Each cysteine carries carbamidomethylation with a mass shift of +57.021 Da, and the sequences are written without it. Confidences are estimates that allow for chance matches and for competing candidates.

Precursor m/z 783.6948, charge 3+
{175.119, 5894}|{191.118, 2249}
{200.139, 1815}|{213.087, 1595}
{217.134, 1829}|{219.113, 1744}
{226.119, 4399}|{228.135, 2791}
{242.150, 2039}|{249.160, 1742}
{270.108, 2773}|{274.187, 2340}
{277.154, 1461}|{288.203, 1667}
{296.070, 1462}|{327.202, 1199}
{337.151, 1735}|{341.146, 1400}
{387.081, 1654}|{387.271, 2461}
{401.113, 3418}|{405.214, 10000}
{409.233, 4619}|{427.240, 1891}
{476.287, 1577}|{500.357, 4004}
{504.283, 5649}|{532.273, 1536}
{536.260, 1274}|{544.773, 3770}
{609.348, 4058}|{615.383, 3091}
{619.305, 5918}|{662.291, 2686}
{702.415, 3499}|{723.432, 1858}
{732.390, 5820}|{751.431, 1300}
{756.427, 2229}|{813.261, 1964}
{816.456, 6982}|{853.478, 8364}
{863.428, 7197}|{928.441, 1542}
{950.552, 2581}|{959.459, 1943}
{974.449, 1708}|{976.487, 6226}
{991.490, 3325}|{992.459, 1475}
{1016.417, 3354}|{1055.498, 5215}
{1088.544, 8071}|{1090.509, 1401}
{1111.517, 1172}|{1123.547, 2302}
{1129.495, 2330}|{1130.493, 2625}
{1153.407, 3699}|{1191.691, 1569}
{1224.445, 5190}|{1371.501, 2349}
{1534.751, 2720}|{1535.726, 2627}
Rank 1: AFAGTGTEEGAGPDPQMLSEEVR
Certainty: highly likely
Formula: C98H153N27O38S | Explained intensity: 29% | From protein: Apolipoprotein A-V (APOA5, Q6Q788) | Position in protein: 260-282 | Measured neutral mass: 2348.063 Da
Interpreted peaks:
{175.119, 5894} y(1)|{191.118, 2249} a(2)
{200.139, 1815} ?|{213.087, 1595} ?
{217.134, 1829} ?|{219.113, 1744} b(2)
{226.119, 4399} int. AGP|{228.135, 2791} ?
{242.150, 2039} ?|{249.160, 1742} ?
{270.108, 2773} int. GPD|{274.187, 2340} y(2)
{277.154, 1461} ?|{288.203, 1667} ?
{296.070, 1462} ?|{327.202, 1199} ?
{337.151, 1735} ?|{341.146, 1400} int. DPQ
{387.081, 1654} ?|{387.271, 2461} ?
{401.113, 3418} ?|{405.214, 10000} ?
{409.233, 4619} ?|{427.240, 1891} ?
{476.287, 1577} ?|{500.357, 4004} ?
{504.283, 5649} ?|{532.273, 1536} y(4)
{536.260, 1274} y(9)-NH3++|{544.773, 3770} y(9)++
{609.348, 4058} ?|{615.383, 3091} ?
{619.305, 5918} y(5)|{662.291, 2686} ?
{702.415, 3499} ?|{723.432, 1858} ?
{732.390, 5820} y(6)|{751.431, 1300} ?
{756.427, 2229} ?|{813.261, 1964} ?
{816.456, 6982} ?|{853.478, 8364} ?
{863.428, 7197} y(7)|{928.441, 1542} ?
{950.552, 2581} ?|{959.459, 1943} ?
{974.449, 1708} ?|{976.487, 6226} ?
{991.490, 3325} y(8)|{992.459, 1475} ?
{1016.417, 3354} ?|{1055.498, 5215} ?
{1088.544, 8071} y(9)|{1090.509, 1401} ?
{1111.517, 1172} ?|{1123.547, 2302} ?
{1129.495, 2330} ?|{1130.493, 2625} ?
{1153.407, 3699} ?|{1191.691, 1569} ?
{1224.445, 5190} ?|{1371.501, 2349} ?
{1534.751, 2720} ?|{1535.726, 2627} ?

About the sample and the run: The sample derives from Homo sapiens. Sample conditions: material: aortic valve leaflet; extract: 4 M guanidine hydrochloride extract (core matrisome), deglycosylated. Proteins were cut into peptides with trypsin. How were the spectra acquired? On Q Exactive HF, using HCD.